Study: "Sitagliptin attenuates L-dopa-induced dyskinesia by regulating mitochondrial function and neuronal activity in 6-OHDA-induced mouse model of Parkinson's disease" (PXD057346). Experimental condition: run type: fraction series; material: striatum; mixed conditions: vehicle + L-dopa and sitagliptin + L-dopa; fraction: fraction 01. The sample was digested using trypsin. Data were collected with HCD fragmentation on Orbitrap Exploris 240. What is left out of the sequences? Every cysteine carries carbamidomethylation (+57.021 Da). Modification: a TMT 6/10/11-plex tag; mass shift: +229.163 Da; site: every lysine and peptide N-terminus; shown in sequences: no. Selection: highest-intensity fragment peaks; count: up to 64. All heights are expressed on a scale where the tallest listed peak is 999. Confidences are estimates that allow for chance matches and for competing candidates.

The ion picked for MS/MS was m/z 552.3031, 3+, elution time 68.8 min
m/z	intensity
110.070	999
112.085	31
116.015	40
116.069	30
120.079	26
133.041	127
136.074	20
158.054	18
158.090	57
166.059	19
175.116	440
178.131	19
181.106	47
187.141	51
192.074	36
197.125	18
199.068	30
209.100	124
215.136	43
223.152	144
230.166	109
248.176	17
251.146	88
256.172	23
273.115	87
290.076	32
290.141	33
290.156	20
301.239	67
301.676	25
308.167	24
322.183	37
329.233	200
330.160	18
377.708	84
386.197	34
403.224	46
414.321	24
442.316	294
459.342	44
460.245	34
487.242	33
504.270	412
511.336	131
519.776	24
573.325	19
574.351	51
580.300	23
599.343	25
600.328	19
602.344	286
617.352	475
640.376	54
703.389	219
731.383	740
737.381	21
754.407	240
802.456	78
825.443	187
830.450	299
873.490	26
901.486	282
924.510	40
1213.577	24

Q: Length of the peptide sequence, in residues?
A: 12 residues in total.

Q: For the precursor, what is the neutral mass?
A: Multiplying (m/z − 1.00728) by 3 gives a neutral mass of 1653.887 Da.

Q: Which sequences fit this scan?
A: VICEVAHITLDR, probability 0.99

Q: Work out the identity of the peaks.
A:
imm(H)	110.070
imm(R-NH3)	112.085
imm(C(cam))	133.041
y1-NH3+	158.090
y1+	175.116
int. AH-CO	181.106
int. IT-CO	187.141
int. IT-H2O	197.125
int. AH	209.100
int. IT	215.136
int. HI-CO	223.152
cleaved tag	230.166
int. HI	251.146
y2-NH3+	273.115
int. CE	290.076
y2+	290.141
a1+	301.239
int. VAH	308.167
int. AHI	322.183
b1+	329.233
int. TLD	330.160
y6++	377.708
y3-NH3+	386.197
y3+	403.224
a2+	414.321
b2+	442.316
y4-NH3+	487.242
y4+	504.270
b7++	519.776
a3+	574.351
y5-H2O+	599.343
y5-NH3+	600.328
b3+	602.344
y5+	617.352
a4+	703.389
b4+	731.383
y6-NH3+	737.381
y6+	754.407
a5+	802.456
y7+	825.443
b5+	830.450
a6+	873.490
b6+	901.486
y8+	924.510
y10+	1213.577